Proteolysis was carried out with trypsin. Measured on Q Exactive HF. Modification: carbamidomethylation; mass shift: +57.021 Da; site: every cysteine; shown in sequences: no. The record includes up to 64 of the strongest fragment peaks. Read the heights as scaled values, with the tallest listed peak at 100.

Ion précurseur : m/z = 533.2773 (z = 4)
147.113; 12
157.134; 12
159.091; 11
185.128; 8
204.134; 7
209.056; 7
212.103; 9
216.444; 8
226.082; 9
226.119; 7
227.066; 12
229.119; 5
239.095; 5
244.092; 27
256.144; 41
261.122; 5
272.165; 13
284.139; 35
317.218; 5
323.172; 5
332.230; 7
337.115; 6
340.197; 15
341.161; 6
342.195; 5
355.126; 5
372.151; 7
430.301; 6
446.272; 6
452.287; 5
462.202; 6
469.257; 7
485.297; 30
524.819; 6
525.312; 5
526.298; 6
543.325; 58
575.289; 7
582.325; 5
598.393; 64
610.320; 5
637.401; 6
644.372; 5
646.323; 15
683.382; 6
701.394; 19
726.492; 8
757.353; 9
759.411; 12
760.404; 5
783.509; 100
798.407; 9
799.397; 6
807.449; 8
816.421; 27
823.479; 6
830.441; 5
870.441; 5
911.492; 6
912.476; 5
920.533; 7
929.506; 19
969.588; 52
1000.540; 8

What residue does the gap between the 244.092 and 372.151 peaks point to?
Gap 128.059: glutamine (Q), residue mass 128.059.

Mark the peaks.
543.33 [y5], 244.09 [b2], 816.42 [y8], 929.51 [y9], 701.39 [y7], 340.20 [internal-PNK], 272.17 [y5++], 227.07 [b2-NH3], 147.11 [y1], 226.08 [b2-H2O], 798.41 [y8-H2O], 1000.54 [y10], 204.13 [y2], 332.23 [y3], 372.15 [b3], 683.38 [y7-H2O], 526.30 [y5-NH3], 462.20 [internal-DKAM[Oxidation]], 911.49 [y9-H2O], 446.27 [y4], 799.40 [b7], 355.13 [b3-NH3], 342.20 [y7-H2O++], 644.37 [y6], 912.48 [y9-NH3]

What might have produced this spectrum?
* DQQAIDKAM[Oxidation]IALDGTPNKGK (firm, 99%)

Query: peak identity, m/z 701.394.
Peak at m/z 701.394, assigned y7: the last 7 residues (GTPNKGK), charge 1+.

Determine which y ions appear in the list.
y1, y2, y3, y4, y5, y6, y7, y8, y9 and y10.

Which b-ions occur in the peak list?
b2, b3 and b7.